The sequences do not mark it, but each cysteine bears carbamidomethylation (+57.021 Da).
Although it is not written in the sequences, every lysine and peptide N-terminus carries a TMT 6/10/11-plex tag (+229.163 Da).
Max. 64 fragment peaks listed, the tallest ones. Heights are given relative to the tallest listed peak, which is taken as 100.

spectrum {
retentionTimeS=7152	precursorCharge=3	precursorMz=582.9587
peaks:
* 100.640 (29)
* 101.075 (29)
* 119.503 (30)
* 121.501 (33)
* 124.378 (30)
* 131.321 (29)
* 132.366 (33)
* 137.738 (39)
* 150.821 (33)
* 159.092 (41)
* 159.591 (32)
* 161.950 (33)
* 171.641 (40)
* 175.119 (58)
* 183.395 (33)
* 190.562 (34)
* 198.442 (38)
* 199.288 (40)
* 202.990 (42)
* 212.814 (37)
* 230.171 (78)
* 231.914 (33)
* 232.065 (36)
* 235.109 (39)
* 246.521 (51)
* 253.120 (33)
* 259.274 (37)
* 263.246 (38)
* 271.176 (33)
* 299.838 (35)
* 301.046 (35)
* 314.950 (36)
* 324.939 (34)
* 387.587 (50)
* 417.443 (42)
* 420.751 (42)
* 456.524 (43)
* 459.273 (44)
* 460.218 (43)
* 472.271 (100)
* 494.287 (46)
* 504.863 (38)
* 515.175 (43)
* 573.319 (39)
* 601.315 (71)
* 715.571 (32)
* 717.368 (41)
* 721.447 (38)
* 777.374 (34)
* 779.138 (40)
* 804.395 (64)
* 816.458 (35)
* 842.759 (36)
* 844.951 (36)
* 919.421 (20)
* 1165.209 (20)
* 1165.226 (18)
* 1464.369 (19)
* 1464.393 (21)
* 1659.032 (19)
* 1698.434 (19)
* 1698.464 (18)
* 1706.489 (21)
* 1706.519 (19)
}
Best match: QNELNDSWNELR (confident, 99%)
Modifications: only the fixed ones
Formula: C71[13C]4H116N21[15N]O26
Calculated mass: 1745.8536 Da
Source protein: Spectrin beta chain (MGAL_10B079156, A0A8B6DFL6)
Measured neutral mass: 1745.854 Da
Assignments:
| m/z | ion |
|---|---|
| 159.092 | imm W |
| 175.119 | y1 |
| 230.171 | cleaved tag |
| 271.176 | y2-NH3 |
| 460.218 | y7(2+) |
| 472.271 | b2 |
| 573.319 | a3 |
| 601.315 | b3 |
| 717.368 | y5 |
| 804.395 | y6 |
| 919.421 | y7 |

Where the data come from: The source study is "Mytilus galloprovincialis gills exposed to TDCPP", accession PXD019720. The origin of the sample is Mytilus galloprovincialis. The peptides come from proteins digested with trypsin. Instrument for these spectra: LTQ Orbitrap Elite.